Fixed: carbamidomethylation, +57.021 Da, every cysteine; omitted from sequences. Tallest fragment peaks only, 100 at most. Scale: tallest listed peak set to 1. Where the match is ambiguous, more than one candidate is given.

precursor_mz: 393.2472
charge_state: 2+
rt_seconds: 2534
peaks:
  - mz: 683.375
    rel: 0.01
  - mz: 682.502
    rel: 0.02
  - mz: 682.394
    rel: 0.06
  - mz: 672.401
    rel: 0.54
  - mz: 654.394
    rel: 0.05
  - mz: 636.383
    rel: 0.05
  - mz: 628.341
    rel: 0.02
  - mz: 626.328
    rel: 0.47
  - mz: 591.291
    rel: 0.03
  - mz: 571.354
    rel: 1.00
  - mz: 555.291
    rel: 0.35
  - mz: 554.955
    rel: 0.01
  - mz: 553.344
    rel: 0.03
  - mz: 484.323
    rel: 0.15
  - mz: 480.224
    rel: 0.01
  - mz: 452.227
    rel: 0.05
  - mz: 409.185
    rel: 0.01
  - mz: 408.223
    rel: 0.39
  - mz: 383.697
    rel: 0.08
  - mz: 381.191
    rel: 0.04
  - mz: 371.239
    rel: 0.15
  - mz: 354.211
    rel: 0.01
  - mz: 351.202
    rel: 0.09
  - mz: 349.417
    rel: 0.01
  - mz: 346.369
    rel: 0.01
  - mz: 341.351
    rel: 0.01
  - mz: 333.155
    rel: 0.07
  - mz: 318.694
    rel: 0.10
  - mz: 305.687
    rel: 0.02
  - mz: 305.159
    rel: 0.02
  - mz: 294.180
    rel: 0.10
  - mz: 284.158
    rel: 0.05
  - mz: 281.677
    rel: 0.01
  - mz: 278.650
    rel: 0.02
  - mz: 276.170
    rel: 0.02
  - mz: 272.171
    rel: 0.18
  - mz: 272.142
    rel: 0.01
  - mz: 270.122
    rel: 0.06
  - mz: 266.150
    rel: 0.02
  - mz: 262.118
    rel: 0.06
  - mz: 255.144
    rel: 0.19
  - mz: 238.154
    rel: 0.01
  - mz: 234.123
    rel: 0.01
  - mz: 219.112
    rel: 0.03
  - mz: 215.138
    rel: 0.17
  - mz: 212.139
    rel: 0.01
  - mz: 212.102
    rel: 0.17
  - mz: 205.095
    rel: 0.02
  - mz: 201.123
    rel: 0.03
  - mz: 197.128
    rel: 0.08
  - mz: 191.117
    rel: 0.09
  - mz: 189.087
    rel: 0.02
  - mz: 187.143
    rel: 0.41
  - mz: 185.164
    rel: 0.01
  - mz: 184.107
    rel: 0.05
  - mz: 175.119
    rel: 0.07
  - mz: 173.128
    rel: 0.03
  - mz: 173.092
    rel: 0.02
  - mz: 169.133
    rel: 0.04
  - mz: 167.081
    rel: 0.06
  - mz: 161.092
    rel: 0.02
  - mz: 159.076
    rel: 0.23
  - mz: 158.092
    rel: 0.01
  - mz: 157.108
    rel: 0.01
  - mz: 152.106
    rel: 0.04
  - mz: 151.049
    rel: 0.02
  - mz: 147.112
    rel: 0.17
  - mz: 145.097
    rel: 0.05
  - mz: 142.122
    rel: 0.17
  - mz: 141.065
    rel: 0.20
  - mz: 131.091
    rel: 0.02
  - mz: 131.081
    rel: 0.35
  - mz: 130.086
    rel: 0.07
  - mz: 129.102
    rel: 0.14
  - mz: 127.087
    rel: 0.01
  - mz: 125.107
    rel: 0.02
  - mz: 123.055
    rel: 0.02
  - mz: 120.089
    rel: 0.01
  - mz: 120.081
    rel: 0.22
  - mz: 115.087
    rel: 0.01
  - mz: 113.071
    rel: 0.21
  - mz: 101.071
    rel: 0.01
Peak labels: 571.354: y5, 672.401: y6, 187.143: a2, 255.144: y2-17, 272.171: y2, 215.138: b2, 484.323: y4, 371.239: y3, 197.128: b2-18, 175.119: y1, 284.158: b3-18, 654.394: y6-18, 553.344: y5-18, 157.108: y1-18, 354.211: y3-17, 158.092: y1-17
Leading candidate: ITSLVPR [0.99]
Chemical formula: C35H64N10O10
Calculated monoisotopic mass: 784.4807 Da
Precursor error: -1.1 ppm
Bond coverage: 6 of 6
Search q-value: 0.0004
Protein match: ACT domain-containing protein (AXG93_3491s1010, A0A176VPN1)
Protein's organism: Marchantia polymorpha
Observed mass: 784.480 Da
Apparently also in the isolation window: GTAFGGFK (2+, m/z 392.70): 147.112: y1, 159.076: b2, 294.180: y2, 351.202: y3, 408.223: y4, 555.291: y5, 626.328: y6

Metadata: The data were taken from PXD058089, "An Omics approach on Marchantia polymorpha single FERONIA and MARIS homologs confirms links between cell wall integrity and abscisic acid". This sample is of Marchantia polymorpha origin. Thalli with rhizoids ground, urea/DTT extraction, chloroform-methanol precipitation, trypsin digest; pooled library SCX StageTip fractionation; EASY-nLC 1200 C18 nanoLC, Q Exactive Plus, data-dependent Top15 HCD. The sample: run type: fraction series; material: thallus with rhizoids; pooled conditions: Tak-1, Tak-2, Mpfer-1, Mpmri-1; extract: strong cation exchange fractionation; fraction: SCX fraction 7. Cleavage enzyme: trypsin. The fragmentation method was HCD, and the measurements were made on Q Exactive Plus.